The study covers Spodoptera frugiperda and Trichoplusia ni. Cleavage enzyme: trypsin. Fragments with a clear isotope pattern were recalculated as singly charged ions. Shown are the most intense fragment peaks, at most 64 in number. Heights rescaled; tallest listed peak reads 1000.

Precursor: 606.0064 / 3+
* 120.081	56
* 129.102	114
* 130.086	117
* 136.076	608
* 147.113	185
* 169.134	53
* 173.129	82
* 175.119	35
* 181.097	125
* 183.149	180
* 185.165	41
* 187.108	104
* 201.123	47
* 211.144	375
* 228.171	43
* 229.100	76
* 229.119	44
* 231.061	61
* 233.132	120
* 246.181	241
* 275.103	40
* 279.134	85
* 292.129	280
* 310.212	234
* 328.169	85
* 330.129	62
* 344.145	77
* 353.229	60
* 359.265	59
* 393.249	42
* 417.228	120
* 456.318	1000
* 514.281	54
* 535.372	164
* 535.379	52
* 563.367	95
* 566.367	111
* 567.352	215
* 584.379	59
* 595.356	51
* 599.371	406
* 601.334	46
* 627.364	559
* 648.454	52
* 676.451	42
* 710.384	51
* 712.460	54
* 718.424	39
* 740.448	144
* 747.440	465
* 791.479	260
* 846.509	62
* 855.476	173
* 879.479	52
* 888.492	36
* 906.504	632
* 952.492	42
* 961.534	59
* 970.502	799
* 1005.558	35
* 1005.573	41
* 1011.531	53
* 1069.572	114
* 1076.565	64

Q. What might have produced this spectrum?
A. M[Oxidation]IRPILDDVYQPLVK
Probability: 0.99

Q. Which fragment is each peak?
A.
456.318	y4
970.502	b8
906.504	b8-CH4SO
136.076	imm. Y
627.364	b5
747.440	y6
599.371	a5
211.144	internal-PI
292.129	internal-YQ
791.479	b7-CH4SO
246.181	y2
310.212	internal-PLV
567.352	y5-NH3
147.113	y1
183.149	internal-PI-CO
855.476	b7
740.448	b6
417.228	b3
233.132	a2
130.086	y1-NH3
1069.572	b9
129.102	y1-H2O
563.367	b5-CH4SO
344.145	internal-LDD
1076.565	y9
330.129	internal-DDV
846.509	y7
231.061	internal-DD
353.229	b3-CH4SO
359.265	y3
961.534	y8
584.379	y5
514.281	b4
201.123	internal-LD-CO
229.119	internal-LD
228.171	y2-H2O
676.451	b6-CH4SO
952.492	b8-H2O
1005.573	b9-CH4SO

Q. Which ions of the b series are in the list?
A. b3, b4, b5, b6, b7, b8 and b9.

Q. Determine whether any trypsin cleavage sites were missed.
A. None present.

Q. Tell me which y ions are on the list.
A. y1, y2, y3, y4, y5, y6, y7, y8 and y9.